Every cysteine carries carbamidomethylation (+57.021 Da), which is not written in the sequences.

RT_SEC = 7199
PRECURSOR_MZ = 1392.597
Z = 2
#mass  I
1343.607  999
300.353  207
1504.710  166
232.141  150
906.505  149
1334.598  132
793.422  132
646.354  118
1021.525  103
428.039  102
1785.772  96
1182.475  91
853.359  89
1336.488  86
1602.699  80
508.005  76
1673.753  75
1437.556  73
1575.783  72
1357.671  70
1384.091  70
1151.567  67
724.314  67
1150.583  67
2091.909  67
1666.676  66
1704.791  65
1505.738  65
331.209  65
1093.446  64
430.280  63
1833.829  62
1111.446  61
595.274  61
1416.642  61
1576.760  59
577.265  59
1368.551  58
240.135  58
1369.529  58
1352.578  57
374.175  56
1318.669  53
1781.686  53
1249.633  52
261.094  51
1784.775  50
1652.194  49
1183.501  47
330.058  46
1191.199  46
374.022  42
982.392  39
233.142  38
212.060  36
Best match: (-17.03)-QPEKEEEEEAGES(+79.97)VEDIFSEVVGR (very high, 99%)
Elemental formula: C114H175N28O51P | Monoisotopic mass: 2783.1699 Da | Intensity explained: 70% | Bonds covered: 16 of 23 | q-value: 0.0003 | Source protein: ATP-dependent RNA helicase DDX54 (DDX54, Q8TDD1) | Location: 632-655 | Measured neutral mass: 2783.179 Da
Identified fragments: precursor-H3PO4++ (1343.607); y14-H3PO4 (1504.710); y2 (232.141); y8 (906.505); y7 (793.422); y6 (646.354); y9 (1021.525); y16-NH3 (1785.772); b10 (1182.475); b7 (853.359); y14 (1602.699); y15 (1673.753); b13-H3PO4 (1437.556); y15-H3PO4 (1575.783); precursor-NH3++ (1384.091); b6 (724.314); y10 (1150.583); y19-H3PO4 (2091.909); y16-H3PO4 (1704.791); y3 (331.209); b9-H2O (1093.446); y4 (430.280); y17-H3PO4 (1833.829); b9 (1111.446); b5 (595.274); y12 (1416.642); b5-H2O (577.265); b12 (1368.551); y12-H3PO4 (1318.669); y11 (1249.633); y16-H2O (1784.775); b8 (982.392); y2 isotope (233.142)

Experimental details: Sample organism: Homo sapiens. Experimental condition: strain: Jurkat (CD22BBz CAR clone) co-incubated with NALM6; material: cells; time: 15 min co-incubation; extract: phosphopeptides (TiO2 and Fe-NTA enrichment); fraction: high pH fraction 6. Proteolytic enzyme: trypsin. Note that the data were acquired on Q Exactive HF-X with HCD fragmentation.